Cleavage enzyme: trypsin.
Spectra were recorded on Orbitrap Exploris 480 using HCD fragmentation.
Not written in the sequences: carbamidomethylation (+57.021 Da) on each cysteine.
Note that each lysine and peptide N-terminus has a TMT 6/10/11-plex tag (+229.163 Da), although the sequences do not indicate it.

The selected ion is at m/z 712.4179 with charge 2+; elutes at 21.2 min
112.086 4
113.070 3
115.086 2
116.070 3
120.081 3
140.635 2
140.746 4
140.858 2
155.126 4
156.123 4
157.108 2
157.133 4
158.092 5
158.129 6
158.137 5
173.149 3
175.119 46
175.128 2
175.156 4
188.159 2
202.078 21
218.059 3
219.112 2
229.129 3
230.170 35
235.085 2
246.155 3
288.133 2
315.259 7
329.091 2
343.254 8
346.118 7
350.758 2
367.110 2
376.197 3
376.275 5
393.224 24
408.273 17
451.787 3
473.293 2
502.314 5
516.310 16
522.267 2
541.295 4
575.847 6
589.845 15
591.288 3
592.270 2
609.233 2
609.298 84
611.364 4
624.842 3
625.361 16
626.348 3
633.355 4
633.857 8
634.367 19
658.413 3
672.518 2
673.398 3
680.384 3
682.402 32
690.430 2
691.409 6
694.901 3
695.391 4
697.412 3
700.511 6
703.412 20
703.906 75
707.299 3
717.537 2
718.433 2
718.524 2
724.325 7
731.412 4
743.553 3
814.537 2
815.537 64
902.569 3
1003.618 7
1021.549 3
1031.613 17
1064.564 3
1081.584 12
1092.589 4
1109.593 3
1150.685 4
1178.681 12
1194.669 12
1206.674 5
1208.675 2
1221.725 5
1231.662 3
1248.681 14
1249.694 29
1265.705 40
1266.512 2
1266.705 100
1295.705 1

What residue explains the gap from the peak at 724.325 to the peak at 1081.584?
The difference is 357.259, which corresponds to lysine (K) with a TMT 6/10/11-plex tag, residue mass 357.258.

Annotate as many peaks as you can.
- 175.12: y1 +R
- 246.16: y2 +A
- 393.22: y3 +F
- 522.27: y4 +E
- 609.30: y5 +S
- 724.33: y6 +D
- 1081.58: y7 +K
- 541.30: y7^2+
- 343.25: b1 +I
- 700.51: b2 +K
- 815.54: b3 +D
- 902.57: b4 +S
- 451.79: b4^2+
- 1031.61: b5 +E
- 516.31: b5^2+
- 1178.68: b6 +F
- 589.85: b6^2+
- 625.36: b7^2+ +A
- 157.11: y1-H2O
- 158.09: y1-NH3
- 229.13: y2-NH3
- 376.20: y3-NH3
- 591.29: y5-H2O
- 592.27: y5-NH3
- 707.30: y6-NH3
- 1064.56: y7-NH3
- 315.26: a1
- 672.52: a2
- 1003.62: a5
- 1150.69: a6
- 703.41: prec-H2O^2+
- 703.91: prec-NH3^2+
- 219.11: internal FA
- 473.29: internal KD
- 112.09: Imm-R-NH3
- 120.08: Imm-F
- 230.17: whole tag

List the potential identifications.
{"IKDSEFAR": "very high, 99%"}

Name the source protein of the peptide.
DUF3857 domain-containing protein (EU348_06140, A0A411DK98, Chryseobacterium indologenes), residues 31 to 38.

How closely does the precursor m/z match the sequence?
The calculated m/z comes out at 712.4191, for an error of -1.7 ppm.

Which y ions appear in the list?
y1, y2, y3, y4, y5, y6 and y7.

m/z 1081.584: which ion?
The m/z 1081.584 peak is y7, meaning the last 7 residues (KDSEFAR), charge 1+.